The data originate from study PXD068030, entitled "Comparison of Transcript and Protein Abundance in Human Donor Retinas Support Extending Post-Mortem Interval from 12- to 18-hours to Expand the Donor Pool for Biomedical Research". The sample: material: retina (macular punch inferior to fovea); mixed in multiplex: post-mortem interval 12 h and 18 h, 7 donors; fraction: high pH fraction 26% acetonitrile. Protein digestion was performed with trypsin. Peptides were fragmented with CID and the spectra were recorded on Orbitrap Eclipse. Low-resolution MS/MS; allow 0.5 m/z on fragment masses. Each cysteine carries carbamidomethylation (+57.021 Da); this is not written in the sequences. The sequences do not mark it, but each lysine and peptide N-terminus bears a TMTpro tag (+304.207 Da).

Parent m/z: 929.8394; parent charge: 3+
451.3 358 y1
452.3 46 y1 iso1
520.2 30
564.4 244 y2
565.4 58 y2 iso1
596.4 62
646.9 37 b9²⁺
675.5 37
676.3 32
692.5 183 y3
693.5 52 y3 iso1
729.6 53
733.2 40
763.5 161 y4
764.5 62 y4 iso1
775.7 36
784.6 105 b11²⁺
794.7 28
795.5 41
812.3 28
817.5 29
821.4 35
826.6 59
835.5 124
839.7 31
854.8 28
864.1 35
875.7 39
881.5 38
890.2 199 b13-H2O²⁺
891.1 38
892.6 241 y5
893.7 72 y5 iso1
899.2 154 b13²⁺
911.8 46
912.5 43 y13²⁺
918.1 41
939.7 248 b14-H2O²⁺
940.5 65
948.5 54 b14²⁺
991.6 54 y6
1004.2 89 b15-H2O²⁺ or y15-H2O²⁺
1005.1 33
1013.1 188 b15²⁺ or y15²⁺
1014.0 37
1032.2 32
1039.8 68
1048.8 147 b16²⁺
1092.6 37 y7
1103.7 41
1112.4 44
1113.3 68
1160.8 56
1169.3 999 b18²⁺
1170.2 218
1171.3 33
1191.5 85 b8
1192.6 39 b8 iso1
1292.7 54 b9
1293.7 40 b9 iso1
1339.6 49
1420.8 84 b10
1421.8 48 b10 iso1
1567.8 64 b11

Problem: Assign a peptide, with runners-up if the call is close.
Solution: LEESSNNLTQFQTVEAQLK (near certain)